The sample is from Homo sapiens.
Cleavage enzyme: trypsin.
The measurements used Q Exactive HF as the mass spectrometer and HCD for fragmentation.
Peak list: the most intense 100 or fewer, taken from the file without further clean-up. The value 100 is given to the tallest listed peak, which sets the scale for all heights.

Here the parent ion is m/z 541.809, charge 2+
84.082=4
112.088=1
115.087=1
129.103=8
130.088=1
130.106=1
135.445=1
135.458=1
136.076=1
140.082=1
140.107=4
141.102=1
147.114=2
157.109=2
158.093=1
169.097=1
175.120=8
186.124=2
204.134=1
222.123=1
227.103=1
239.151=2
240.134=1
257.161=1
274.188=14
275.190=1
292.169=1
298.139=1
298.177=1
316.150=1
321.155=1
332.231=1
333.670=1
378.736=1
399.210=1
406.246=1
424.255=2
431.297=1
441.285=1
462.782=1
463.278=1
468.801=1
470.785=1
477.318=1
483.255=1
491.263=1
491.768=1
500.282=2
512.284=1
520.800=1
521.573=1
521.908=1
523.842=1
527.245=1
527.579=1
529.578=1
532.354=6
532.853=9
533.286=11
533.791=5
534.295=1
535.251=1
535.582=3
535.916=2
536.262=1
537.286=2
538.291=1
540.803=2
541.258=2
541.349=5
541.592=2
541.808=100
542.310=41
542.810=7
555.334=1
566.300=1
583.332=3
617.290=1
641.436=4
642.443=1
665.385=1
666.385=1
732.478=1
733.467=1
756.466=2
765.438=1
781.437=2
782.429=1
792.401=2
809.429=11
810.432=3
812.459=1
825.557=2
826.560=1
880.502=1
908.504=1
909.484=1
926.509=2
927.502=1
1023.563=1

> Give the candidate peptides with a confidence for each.
RNQK(+56.03)PEVR [fairly confident, 90%]

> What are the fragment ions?
112.088 [Imm-R-17], 157.109 [y1-18], 158.093 [y1-17], 175.120 [y1], 257.161 [y2-17], 274.188 [y2], 275.190 [y2 iso1], 292.169 [b4^2], 399.210 [b3], 483.255 [y4-17], 500.282 [y4], 541.808 [precursor^2], 542.310 [precursor^2 iso1], 542.810 [precursor^2 iso2], 555.334 [a4], 566.300 [b4-17], 583.332 [b4], 781.437 [a6], 792.401 [b6-17], 809.429 [b6], 810.432 [b6 iso1], 812.459 [y6], 880.502 [a7], 908.504 [b7], 909.484 [y7-17], 926.509 [y7]

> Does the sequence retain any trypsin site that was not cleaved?
The number of missed sites is 1: after R1.

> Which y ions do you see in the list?
y1, y2, y4, y6 and y7.